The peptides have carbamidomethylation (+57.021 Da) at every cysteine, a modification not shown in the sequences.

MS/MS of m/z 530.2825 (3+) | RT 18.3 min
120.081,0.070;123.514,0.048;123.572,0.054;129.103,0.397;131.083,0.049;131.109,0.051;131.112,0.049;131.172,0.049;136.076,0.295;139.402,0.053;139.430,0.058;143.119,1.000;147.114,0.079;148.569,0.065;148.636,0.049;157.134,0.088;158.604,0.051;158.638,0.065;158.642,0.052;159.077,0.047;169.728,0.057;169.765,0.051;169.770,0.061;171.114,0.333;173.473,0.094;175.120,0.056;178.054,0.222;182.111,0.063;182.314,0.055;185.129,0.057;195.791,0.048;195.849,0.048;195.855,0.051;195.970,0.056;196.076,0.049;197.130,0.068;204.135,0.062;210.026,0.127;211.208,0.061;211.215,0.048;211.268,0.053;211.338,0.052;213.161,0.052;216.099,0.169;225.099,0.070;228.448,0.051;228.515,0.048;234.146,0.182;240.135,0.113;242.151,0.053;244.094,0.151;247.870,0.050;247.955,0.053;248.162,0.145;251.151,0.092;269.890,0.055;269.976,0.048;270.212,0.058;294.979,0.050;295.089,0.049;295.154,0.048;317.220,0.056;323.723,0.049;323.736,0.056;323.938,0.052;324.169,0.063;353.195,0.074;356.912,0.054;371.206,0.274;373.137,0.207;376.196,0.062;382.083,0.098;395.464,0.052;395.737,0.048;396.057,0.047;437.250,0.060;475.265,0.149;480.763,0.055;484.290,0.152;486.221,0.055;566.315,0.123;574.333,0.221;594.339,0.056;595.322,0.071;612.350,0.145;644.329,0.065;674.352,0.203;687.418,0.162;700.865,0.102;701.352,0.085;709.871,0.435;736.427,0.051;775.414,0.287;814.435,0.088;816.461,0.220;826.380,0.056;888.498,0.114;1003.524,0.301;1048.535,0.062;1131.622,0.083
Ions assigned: 147.114: y1+; 234.146: y2+; 371.206: y3+; 484.290: y4+; 612.350: y5+; 775.414: y6+; 888.498: y7+; 1003.524: y8+; 1131.622: y9+; 566.315: y9++; 674.352: y11++; 709.871: y12++; 171.114: b2+; 242.151: b3+; 701.352: b7+; 814.435: b8+; 129.103: y1-H2O+; 353.195: y3-H2O+; 594.339: y5-H2O+; 595.322: y5-NH3+; 700.865: y12-H2O++; 143.119: a2+; 131.083: internal-AS-CO; 157.134: internal-LA-CO; 159.077: internal-AS; 185.129: internal-LA; 225.099: internal-HS; 251.151: internal-IH; 136.076: Y immonium
Candidates, best first:
1) GLASEKDIYQIHSK (secure, 99%)
Molecular formula: C70H113N19O23
Theoretical neutral mass: 1587.8257 Da
Mass error: -0.0 ppm
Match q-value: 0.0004

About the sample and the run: The sample was taken from Candidatus Kuenenia stuttgartensis. Experimental condition: run type: fraction series; strain: CSTR1; material: cell extract; extract: size exclusion fraction F18 (0.5 mL); fraction: F18. Cleaved with trypsin. Acquired on Orbitrap Fusion with HCD.